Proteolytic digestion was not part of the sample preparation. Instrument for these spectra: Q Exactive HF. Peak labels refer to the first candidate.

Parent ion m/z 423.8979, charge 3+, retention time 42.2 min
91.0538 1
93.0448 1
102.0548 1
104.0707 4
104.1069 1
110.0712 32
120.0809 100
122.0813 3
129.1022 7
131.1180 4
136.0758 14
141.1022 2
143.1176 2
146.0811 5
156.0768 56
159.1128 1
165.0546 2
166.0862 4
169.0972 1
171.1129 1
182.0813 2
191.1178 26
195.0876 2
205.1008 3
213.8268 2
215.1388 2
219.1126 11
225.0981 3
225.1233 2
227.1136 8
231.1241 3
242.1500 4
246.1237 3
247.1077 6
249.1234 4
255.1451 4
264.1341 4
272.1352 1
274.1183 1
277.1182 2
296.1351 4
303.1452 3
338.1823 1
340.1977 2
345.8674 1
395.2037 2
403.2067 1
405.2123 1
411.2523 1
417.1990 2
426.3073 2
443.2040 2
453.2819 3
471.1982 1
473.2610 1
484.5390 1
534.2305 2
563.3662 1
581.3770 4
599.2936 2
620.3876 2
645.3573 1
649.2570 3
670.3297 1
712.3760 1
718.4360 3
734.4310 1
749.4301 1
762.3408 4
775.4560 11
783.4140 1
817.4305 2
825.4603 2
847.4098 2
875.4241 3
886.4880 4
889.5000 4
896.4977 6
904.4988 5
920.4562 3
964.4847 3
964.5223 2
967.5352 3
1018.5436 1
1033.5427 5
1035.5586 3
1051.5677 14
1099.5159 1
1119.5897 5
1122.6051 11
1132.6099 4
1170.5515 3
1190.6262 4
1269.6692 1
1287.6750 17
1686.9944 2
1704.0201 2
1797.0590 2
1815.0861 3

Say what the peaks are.
102.0548  immonium E
110.0712  immonium H
120.0809  immonium F
156.0768  y1
191.1178  a2
195.0876  GH internal
219.1126  b2
227.1136  y2
249.1234  FE-CO internal
277.1182  FE internal
338.1823  a3
340.1977  y3
426.3073  KLIA internal
453.2819  y4
471.1982  FEGH internal
534.2305  b5-H2O
581.3770  y5
718.4360  y6
775.4560  y7
886.4880  y8-H2O
904.4988  y8
1051.5677  y9
1122.6051  y10
1269.6692  p

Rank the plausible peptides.
1. FAFEGHKLIAH	99%

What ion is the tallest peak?
m/z 120.0809 = immonium F; the immonium ion of phenylalanine.

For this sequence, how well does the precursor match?
A theoretical m/z of 423.8961 puts the error at +4.2 ppm.

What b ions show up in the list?
b2.